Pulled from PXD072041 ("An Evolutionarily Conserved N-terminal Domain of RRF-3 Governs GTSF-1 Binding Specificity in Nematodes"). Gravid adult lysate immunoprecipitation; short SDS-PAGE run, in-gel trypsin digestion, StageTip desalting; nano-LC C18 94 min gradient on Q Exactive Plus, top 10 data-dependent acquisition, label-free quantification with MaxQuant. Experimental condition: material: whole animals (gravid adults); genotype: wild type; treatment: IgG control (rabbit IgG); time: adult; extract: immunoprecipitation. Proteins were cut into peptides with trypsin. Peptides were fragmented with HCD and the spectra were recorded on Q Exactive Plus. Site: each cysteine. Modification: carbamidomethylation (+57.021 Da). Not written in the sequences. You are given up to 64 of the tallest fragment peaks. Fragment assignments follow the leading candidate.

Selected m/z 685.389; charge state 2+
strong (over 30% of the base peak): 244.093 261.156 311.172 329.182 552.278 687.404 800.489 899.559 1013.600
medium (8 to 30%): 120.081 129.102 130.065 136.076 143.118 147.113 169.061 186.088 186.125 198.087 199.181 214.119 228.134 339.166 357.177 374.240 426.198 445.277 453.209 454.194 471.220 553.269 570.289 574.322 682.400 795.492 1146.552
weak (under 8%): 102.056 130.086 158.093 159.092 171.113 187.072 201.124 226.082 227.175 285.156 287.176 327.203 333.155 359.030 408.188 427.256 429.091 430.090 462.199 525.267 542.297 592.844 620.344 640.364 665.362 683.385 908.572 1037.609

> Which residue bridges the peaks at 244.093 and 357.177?
Observed 113.084, residue mass 113.084, matched to leucine or isoleucine (L/I).

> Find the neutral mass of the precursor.
With 1.00728 as the proton mass, (m/z − 1.00728) × 2 = 1368.763 Da.

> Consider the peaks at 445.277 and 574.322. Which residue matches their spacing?
Observed 129.045, residue mass 129.043, matched to glutamate (E).

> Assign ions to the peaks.
y1 +K at 147.113, y2 +N at 261.156, y3 +I at 374.240, y4 +A at 445.277, y5 +E at 574.322, y6 +L at 687.404, y7 +I at 800.489, y8 +V at 899.559, y9 +N at 1013.600, b2 +EG at 187.072, b3 +G at 244.093, b4 +I at 357.177, b5 +N at 471.220, b6 +V at 570.289, y1-H2O at 129.102, y1-NH3 at 130.086, b2-H2O at 169.061, b3-H2O at 226.082, b4-H2O at 339.166, b5-H2O at 453.209, b5-NH3 at 454.194, b6-H2O at 552.278, b7-H2O at 665.362, a1 at 102.056, a4 at 329.182, a6 at 542.297, internal GI-CO at 143.118, internal GI at 171.113, internal NV-CO at 186.125, internal IL-CO at 199.181, internal NV at 214.119, internal IL at 227.175, internal IN at 228.134, internal GIN at 285.156, internal INV at 327.203, internal ILEA at 427.256

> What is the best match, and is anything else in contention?
EGGINVILEAINK, probability 99%

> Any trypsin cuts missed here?
None were missed.

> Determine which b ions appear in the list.
b2, b3, b4, b5 and b6.

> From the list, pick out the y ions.
y1, y2, y3, y4, y5, y6, y7, y8 and y9.

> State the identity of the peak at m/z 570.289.
Peak at m/z 570.289, assigned b6: the first 6 residues (EGGINV), charge 1+.